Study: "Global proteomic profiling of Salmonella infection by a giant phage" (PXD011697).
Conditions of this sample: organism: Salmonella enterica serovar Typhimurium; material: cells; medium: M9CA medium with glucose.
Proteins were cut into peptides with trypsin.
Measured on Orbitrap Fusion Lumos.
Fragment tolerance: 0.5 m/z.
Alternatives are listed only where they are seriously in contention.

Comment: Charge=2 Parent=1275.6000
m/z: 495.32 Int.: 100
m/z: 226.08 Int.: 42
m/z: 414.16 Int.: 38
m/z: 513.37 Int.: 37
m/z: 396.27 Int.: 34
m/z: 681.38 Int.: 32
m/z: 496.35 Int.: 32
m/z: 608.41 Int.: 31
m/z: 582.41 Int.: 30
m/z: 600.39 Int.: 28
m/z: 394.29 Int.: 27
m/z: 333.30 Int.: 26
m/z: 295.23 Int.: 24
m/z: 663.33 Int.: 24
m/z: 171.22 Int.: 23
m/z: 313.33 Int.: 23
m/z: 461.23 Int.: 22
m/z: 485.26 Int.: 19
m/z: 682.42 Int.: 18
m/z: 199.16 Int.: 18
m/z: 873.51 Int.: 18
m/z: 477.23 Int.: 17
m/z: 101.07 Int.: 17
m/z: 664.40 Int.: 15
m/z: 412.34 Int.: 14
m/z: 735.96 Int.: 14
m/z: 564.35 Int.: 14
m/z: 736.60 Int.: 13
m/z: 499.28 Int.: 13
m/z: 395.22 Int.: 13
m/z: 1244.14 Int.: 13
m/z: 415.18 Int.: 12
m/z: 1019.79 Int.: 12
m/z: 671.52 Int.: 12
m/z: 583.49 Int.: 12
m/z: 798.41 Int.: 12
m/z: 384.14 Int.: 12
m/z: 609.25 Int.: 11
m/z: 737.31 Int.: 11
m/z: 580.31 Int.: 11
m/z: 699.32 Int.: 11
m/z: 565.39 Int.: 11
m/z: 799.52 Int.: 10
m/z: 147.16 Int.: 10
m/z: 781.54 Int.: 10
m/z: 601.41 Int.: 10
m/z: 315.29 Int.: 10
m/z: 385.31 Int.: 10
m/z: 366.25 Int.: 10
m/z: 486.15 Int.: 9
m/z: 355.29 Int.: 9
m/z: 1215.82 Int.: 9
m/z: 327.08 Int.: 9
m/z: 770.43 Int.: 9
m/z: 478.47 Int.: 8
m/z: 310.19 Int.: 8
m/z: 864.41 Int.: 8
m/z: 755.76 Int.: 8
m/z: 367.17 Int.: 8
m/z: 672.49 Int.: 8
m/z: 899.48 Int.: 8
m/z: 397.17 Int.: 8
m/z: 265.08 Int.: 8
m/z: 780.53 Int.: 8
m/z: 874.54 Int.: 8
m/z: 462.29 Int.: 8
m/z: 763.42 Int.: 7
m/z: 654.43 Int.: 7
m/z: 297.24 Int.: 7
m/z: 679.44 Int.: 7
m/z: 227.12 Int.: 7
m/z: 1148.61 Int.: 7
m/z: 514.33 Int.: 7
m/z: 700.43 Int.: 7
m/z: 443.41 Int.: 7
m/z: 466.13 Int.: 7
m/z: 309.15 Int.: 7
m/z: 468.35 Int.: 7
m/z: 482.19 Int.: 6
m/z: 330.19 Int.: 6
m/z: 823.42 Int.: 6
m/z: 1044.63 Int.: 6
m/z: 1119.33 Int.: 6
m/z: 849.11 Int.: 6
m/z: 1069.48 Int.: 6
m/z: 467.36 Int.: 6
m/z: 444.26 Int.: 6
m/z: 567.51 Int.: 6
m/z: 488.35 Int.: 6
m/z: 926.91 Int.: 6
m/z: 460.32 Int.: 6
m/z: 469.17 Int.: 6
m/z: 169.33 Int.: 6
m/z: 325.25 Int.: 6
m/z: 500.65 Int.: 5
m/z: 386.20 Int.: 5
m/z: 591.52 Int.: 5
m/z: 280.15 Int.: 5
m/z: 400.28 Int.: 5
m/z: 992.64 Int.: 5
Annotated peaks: 147.16 y1 | 333.30 y3 | 461.23 y4 | 608.41 y5 | 736.60 y6 | 873.51 y7 | 1148.61 y9 | 1019.79 y17^2 | 199.16 b2 | 327.08 b3 | 414.16 b4 | 513.37 b5 | 600.39 b6 | 699.32 b7 | 798.41 b8 | 899.48 b9 | 315.29 y3-H2O | 443.41 y4-H2O | 309.15 b3-H2O | 310.19 b3-NH3 | 396.27 b4-H2O | 495.32 b5-H2O | 582.41 b6-H2O | 681.38 b7-H2O | 780.53 b8-H2O | 781.54 b8-NH3 | 171.22 a2 | 485.26 a5 | 671.52 a7 | 770.43 a8 | 415.18 b4 isotope | 462.29 y4 isotope | 496.35 b5-H2O isotope | 514.33 b5 isotope | 583.49 b6-H2O isotope | 601.41 b6 isotope | 609.25 y5 isotope | 874.54 y7 isotope
Proposed sequence: TPQSVSVVTNEEMQM(ox)HQFQSVK
Confidence in the match: moderate, 80%
Other possibilities: TPQSVSVVTNEEM(ox)QMHQFQSVK - very low, 20%